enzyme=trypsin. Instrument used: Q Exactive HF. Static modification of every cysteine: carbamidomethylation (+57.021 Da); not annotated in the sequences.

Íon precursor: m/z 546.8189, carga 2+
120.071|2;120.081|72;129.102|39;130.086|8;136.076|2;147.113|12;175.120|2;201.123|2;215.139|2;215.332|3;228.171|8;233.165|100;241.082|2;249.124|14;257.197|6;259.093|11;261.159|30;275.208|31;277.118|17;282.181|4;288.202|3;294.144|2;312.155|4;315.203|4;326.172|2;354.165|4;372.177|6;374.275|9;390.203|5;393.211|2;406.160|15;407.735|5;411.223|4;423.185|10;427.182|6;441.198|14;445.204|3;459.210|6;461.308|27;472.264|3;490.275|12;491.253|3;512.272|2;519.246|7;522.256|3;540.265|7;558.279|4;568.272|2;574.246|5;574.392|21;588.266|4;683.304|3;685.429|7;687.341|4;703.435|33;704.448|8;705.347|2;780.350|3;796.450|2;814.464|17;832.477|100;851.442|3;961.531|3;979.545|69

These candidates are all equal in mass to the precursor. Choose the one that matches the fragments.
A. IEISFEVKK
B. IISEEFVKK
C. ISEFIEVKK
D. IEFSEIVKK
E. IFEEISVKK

E fits best. Matched b and y ions stand at 5 for A, 5 for B, 6 for C, 7 for D and 12 for E.

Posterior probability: 99%
Peaks accounted for: imm. F 120.081, y1-H2O 129.102, y1-NH3 130.086, y1 147.113, IS internal 201.123, VK internal 228.171, a2 233.165, EE-H2O internal 241.082, FE-CO internal 249.124, y2-H2O 257.197, EE internal 259.093, b2 261.159, y2 275.208, FE internal 277.118, SVK internal 315.203, EEI-H2O internal 354.165, EEI internal 372.177, y3 374.275, b3 390.203, FEE internal 406.160, y7-H2O 2+ 407.735, EEIS internal 459.210, y4 461.308, y8 2+ 490.275, a4 491.253, b4 519.246, y5 574.392, y6-H2O 685.429, y6 703.435, y7-H2O 814.464, y7 832.477, y8-H2O 961.531, y8 979.545